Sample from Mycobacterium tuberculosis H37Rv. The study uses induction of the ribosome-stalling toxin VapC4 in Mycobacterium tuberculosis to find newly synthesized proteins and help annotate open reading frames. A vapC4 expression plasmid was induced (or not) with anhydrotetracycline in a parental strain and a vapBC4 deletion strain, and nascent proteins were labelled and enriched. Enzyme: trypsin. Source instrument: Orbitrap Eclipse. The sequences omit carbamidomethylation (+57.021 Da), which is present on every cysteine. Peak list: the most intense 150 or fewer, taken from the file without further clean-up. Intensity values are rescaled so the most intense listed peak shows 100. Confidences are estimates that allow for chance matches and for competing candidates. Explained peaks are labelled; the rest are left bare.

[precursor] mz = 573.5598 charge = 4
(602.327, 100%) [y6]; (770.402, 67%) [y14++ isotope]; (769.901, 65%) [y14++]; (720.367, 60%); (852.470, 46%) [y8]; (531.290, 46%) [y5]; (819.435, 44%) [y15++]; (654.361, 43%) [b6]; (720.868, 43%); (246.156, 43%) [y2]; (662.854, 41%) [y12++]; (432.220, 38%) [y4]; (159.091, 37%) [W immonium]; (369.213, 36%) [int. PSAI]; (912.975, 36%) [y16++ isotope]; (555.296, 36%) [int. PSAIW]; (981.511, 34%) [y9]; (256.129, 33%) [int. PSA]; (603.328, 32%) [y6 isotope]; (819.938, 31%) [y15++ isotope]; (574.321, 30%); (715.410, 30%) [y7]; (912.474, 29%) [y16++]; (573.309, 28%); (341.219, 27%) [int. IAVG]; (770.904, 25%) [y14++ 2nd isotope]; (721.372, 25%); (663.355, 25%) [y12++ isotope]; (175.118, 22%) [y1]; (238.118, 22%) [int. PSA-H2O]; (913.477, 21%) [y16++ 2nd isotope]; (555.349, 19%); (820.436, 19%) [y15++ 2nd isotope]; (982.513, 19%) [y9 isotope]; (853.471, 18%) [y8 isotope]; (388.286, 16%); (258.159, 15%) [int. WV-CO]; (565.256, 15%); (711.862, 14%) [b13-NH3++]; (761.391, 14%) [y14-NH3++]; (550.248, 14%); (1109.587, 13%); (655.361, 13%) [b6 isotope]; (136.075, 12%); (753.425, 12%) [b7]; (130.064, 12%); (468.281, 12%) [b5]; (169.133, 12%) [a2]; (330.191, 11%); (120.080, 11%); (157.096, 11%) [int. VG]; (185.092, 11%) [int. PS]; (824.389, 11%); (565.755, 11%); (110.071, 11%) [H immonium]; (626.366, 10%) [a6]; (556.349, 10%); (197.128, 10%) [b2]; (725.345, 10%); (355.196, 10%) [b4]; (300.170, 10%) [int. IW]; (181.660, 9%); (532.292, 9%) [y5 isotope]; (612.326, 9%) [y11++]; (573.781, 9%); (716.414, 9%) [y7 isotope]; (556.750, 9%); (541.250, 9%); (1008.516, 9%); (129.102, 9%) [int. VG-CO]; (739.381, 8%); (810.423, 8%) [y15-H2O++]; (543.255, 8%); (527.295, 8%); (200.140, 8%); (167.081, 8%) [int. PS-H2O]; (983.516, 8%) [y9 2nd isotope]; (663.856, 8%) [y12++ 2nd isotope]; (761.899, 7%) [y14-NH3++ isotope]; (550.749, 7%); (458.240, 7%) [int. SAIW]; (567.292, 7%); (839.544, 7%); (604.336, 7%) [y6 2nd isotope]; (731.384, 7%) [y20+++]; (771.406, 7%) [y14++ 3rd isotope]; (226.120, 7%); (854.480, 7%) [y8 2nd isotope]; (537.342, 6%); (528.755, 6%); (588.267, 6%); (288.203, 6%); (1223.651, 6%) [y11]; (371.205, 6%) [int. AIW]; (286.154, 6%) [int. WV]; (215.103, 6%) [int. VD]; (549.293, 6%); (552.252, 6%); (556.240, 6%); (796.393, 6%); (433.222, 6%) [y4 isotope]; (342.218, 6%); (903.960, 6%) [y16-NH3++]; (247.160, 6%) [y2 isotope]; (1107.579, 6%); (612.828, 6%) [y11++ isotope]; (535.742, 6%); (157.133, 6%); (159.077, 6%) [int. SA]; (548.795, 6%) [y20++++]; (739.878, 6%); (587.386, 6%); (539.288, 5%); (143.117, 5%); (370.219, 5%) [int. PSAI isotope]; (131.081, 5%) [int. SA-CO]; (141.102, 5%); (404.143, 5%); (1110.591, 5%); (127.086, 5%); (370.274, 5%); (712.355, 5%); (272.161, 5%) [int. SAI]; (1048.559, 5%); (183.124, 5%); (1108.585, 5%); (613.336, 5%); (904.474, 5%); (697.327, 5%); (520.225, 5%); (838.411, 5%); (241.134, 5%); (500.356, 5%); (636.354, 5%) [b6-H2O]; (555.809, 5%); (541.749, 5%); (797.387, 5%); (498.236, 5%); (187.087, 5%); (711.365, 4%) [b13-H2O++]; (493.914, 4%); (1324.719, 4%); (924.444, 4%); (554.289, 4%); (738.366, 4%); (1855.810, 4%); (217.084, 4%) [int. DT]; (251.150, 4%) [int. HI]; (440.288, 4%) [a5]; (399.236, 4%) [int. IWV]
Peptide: VPSAIWVVDTNKEHIAVGEAR
Conf.: 99%
Not ruled out: -
Modifications: none
Theoretical neutral mass: 2290.2070 Da
Error: +1.4 ppm
Share of listed intensity explained: 68%
Bonds covered: 16 of 20
Protein: Small ribosomal subunit protein uS2 (rpsB, P9WH39)
Position in protein: 157-177
Organism: Mycobacterium tuberculosis
Precursor neutral mass: 2290.210 Da
Residues whose order the peaks leave open: S3-A4, V8-D9, N11-K12, G18-E19